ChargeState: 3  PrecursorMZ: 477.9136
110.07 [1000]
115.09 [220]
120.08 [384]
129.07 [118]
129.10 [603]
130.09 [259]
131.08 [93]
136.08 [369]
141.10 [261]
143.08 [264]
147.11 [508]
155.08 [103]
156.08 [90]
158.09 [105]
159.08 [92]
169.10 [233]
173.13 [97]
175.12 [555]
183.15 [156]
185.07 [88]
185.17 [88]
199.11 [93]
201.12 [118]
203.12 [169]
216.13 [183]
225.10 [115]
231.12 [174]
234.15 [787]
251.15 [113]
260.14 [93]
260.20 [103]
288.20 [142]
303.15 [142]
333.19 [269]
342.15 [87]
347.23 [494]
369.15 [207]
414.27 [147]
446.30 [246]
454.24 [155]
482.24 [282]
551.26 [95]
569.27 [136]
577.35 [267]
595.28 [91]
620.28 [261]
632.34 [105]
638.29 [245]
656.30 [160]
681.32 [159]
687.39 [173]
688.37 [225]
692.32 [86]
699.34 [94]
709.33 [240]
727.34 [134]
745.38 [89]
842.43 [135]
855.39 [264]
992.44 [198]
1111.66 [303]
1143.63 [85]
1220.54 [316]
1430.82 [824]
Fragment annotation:
110.07 immonium H
129.10 y_1-H2O
130.09 y_1-NH3
131.08 internal SA-CO
147.11 y_1
159.08 internal SA
173.13 internal LS-CO
201.12 internal LS
203.12 internal MV-CO
216.13 y_2-H2O
225.10 internal SH
231.12 internal MV
234.15 y_2
251.15 internal HL
347.23 y_3
369.15 b_4
446.30 y_4
454.24 a_5
482.24 b_5
551.26 b_6-H2O
569.27 b_6
638.29 b_7-H2O
656.30 b_7
687.39 y_6-H2O
688.37 y_6-NH3
699.34 a_8
709.33 b_8-H2O
727.34 b_8
855.39 b_9
Leading candidate: SGSHLSSAQMVLSK
ID confidence: firm
PTMs: none; Formula: C59H102N18O21S; Calculated mass: 1430.7188 Da; Explained intensity: 51%; Precursor neutral mass: 1430.719 Da; Order taken from the database: S1-H4

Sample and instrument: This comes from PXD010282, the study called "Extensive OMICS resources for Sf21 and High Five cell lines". The study covers Spodoptera frugiperda and Trichoplusia ni. The sample: strain: Sf21; material: cells; extract: tryptic peptides, high pH reversed-phase prefractionated; method: MaxQuant Andromeda peak list, HCD FTMS. Digestion: trypsin. Fragment peaks have been charge-reduced to 1+ wherever their charge could be determined.